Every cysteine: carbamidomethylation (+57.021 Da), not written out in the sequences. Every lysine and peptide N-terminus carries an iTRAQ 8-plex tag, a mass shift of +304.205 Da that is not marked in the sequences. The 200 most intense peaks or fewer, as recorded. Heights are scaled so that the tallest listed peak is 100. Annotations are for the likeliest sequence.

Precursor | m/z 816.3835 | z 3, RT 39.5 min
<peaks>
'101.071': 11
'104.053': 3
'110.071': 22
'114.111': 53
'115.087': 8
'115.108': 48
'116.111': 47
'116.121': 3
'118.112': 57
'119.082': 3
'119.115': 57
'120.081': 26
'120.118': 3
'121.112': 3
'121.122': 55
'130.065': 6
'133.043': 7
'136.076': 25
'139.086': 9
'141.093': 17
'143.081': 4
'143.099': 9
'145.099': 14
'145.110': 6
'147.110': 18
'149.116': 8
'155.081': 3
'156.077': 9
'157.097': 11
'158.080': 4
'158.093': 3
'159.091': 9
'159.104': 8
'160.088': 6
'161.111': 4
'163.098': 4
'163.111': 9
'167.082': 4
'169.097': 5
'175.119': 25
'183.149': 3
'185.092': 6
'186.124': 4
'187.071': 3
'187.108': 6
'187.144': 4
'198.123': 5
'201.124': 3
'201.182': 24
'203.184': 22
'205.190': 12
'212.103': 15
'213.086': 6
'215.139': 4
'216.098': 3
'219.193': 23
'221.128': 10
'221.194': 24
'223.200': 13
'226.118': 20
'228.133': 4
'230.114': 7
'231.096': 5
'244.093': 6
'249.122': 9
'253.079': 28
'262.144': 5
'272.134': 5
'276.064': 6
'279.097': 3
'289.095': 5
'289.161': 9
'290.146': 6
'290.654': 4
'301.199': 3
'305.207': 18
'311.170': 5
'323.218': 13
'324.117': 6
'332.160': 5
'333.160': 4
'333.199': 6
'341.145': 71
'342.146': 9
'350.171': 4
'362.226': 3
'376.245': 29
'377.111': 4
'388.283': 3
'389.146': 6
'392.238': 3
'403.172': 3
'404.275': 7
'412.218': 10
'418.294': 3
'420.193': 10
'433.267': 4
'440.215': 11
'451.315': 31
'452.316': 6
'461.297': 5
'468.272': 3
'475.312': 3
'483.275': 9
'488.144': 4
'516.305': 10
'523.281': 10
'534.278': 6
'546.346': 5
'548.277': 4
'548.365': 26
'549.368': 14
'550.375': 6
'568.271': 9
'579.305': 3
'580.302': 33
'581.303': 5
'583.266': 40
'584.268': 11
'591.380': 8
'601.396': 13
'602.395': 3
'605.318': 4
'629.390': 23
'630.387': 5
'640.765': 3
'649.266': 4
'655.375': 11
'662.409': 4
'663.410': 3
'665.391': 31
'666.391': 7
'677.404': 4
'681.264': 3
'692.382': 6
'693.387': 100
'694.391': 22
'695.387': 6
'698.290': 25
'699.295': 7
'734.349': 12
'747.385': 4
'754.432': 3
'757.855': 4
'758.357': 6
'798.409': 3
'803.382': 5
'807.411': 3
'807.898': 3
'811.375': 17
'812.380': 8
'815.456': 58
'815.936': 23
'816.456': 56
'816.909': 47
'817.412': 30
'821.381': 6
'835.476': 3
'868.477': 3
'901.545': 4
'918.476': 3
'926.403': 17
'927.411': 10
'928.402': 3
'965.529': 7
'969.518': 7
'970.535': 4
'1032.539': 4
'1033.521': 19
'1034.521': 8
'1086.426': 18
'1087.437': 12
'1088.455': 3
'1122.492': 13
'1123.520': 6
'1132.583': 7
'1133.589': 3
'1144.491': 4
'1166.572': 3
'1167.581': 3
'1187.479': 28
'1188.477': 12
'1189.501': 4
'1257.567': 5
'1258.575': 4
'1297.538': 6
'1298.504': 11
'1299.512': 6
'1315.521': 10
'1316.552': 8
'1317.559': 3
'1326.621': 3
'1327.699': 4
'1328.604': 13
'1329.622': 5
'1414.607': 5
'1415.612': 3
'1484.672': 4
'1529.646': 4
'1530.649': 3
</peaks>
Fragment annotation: immonium Q = 101.071, immonium M = 104.053, tag reporter = 114.111, tag reporter = 115.108, tag reporter = 116.111, tag reporter = 116.121, tag reporter = 118.112, tag reporter = 119.115, tag reporter = 120.118, tag reporter = 121.112, tag reporter = 121.122, immonium C(cam) = 133.043, immonium Y = 136.076, y1-NH3 = 158.093, y1 = 175.119, y2-NH3 = 272.134, y2 = 289.161, internal PQD = 341.145, internal PQD 13C = 342.146, b1 = 376.245, internal TCD = 377.111, internal CDI = 389.146, y3-NH3 = 403.172, y3 = 420.193, internal PQDV = 440.215, b3-CH4SO = 516.305, b2 = 523.281, internal PQDVQ = 568.271, b3 = 580.302, b3 13C = 581.303, y4 = 583.266, y4 13C = 584.268, b4-CH4SO = 629.390, y10-H2O++ = 649.266, a4 = 665.391, a4 13C = 666.391, y5-NH3 = 681.264, b4 = 693.387, b4 13C = 694.391, y5 = 698.290, y5 13C = 699.295, y6 = 811.375, y6 13C = 812.380, y7 = 926.403, y7 13C = 927.411, b7 = 1033.521, b7 13C = 1034.521, y8 = 1086.426, y8 13C = 1087.437, b8 = 1132.583, b8 13C = 1133.589, y9 = 1187.479, y9 13C = 1188.477, y10-H2O = 1297.538, y10-NH3 = 1298.504, y10-NH3 13C = 1299.512, y10 = 1315.521, y11 = 1414.607, y11 13C = 1415.612, y12 = 1529.646, y12 13C = 1530.649
Assignment: AM[Oxidation]GIPQDVQTCDIDYMNR
How sure: 99%
Next best: none in contention
Monoisotopic mass: 2446.1234 Da; Precursor mass error: +2.2 ppm; Intensity explained: 48%; Bond coverage: 16 of 17; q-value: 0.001; Taxon: Penaeus vannamei; Observed mass: 2446.129 Da

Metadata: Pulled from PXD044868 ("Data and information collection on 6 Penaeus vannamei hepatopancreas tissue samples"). Sample organism: Penaeus vannamei. Conditions of this sample: material: hepatopancreas; treatment: white spot syndrome virus infection; time: 12 h post infection. Proteins were cut into peptides with trypsin. MS instrument: Q Exactive HF.